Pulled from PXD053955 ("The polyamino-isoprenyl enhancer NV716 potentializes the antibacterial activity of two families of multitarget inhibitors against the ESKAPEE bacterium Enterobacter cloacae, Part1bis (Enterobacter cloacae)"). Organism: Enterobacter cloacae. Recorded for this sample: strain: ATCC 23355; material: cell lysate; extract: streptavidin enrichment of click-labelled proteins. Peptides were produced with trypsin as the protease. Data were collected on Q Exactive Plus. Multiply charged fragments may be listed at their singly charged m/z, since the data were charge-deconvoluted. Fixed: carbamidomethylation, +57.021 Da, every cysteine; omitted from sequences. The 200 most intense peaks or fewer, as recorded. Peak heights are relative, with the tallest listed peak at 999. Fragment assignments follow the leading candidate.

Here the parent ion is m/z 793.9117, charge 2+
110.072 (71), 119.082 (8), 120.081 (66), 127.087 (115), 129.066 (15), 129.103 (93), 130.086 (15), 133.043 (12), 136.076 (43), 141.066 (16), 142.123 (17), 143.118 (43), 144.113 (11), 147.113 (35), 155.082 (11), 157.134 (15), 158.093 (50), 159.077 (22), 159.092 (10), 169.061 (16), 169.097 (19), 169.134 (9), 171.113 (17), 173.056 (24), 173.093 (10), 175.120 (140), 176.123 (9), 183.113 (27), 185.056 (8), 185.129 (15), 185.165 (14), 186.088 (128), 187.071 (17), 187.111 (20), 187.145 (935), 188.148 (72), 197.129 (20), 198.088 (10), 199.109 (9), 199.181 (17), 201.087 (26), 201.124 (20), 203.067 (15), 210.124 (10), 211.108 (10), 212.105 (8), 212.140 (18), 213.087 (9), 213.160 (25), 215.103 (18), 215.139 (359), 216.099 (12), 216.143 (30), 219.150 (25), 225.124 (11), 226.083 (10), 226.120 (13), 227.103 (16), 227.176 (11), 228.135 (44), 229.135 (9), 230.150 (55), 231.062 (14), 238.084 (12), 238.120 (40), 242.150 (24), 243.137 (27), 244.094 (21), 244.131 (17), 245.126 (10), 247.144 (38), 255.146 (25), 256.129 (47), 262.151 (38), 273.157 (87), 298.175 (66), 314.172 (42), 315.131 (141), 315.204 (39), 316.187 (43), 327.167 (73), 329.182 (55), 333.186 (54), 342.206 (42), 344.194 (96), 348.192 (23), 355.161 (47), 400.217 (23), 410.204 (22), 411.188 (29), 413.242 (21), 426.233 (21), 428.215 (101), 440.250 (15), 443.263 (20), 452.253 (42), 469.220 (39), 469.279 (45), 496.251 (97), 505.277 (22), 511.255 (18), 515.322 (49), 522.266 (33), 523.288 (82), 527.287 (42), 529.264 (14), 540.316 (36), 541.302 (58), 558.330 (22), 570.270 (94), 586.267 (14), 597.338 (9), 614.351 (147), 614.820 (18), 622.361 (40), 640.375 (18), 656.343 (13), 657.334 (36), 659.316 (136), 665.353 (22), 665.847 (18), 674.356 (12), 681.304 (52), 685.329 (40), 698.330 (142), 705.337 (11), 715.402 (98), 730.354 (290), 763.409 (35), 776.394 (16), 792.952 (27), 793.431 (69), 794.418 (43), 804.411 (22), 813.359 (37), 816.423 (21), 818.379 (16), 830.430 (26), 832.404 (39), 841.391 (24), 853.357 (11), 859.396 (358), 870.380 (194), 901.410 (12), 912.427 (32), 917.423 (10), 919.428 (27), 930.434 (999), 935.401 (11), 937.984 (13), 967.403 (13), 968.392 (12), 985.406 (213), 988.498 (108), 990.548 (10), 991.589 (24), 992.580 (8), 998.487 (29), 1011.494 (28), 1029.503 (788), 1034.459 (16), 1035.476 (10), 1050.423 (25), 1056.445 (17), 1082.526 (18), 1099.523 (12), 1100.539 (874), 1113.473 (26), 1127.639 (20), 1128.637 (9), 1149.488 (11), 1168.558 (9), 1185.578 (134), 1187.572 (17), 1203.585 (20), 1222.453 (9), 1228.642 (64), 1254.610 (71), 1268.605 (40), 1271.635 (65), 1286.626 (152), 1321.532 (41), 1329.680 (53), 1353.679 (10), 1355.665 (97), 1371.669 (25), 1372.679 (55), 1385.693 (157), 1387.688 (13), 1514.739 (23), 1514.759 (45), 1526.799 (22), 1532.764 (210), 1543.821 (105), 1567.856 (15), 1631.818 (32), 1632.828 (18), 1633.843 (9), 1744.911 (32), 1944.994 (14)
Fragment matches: y1 175.120, y2 262.151, y3 333.186, y4 496.251, y5 659.316, y6 730.354, y7 859.396, y8 930.434, y9 1029.503, y10 1100.539, y11 1271.635, y12 1372.679, b2 215.139, b3 316.187, b5 558.330, y1-17 158.093, y2-17 245.126, y7-18 841.391, y8-18 912.427, y9-18 1011.494, y10-18 1082.526, y11-17 1254.610, y12-17 1355.665, b2-18 197.129, b3-18 298.175, b4-18 469.279, b5-18 540.316, b5-17 541.302, a2 187.145, int AS-18 141.066, int AV-28 143.118, int AS 159.077, int AV 171.113, int AE-28 173.093, int AE 201.087, int AVA 242.150, int TK(+43.01)-18 255.146, int TK(+43.01) 273.157, int TK(+43.01)A 344.194, int TK(+43.01)AV 443.263, imm Y 136.076, y1 isotope 176.123, a2 isotope 188.148, b2 isotope 216.143
Best match: TLTK(+43.01)AVAEAYYASR
Confidence in the match: 0.90
Elemental formula: C70H111N19O23 | Theoretical neutral mass: 1585.8100 Da | Mass error: -0.7 ppm | Bond coverage: 12 of 13 | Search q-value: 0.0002 | Species: Enterobacter cloacae | Neutral mass: 1585.809 Da | Residues whose order the peaks leave open: T1-L2